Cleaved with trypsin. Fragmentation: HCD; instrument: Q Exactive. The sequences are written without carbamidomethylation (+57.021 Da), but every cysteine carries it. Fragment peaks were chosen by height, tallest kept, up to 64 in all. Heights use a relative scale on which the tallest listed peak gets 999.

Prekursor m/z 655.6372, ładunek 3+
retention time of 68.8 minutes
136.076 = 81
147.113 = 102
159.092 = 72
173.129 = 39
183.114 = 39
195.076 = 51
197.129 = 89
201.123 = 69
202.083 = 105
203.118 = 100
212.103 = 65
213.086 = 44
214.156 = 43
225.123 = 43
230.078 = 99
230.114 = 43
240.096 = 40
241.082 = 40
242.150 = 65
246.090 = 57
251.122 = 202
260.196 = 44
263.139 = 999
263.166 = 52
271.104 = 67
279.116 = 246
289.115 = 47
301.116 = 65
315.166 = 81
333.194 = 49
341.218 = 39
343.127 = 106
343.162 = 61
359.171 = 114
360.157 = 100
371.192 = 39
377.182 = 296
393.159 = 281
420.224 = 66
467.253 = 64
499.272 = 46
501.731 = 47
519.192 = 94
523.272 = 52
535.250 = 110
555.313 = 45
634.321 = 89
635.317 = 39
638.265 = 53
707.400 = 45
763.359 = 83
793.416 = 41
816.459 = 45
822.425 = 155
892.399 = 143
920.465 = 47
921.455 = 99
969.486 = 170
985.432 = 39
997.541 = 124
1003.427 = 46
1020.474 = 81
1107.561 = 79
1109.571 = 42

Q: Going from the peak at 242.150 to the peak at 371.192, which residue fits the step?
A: Gap of 129.042 observed, consistent with residue mass 129.043 for glutamate (E).

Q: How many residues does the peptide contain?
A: 16 amino acid residues.

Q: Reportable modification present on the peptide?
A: No, nothing to report.

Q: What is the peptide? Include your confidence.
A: QLELACETQEEVDSWK (prob. 0.99)

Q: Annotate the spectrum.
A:
- y1, 147.113
- immonium W, 159.092
- a2, 214.156
- b2-NH3, 225.123
- b2, 242.150
- y2, 333.194
- b3, 371.192
- y3, 420.224
- b4-NH3, 467.253
- y8-H2O++, 501.731
- y4, 535.250
- b5, 555.313
- y5, 634.321
- y6, 763.359
- y7, 892.399
- y8-NH3, 1003.427
- y8, 1020.474

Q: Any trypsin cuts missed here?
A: Missed cleavages: none.

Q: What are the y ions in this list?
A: y1, y2, y3, y4, y5, y6, y7 and y8.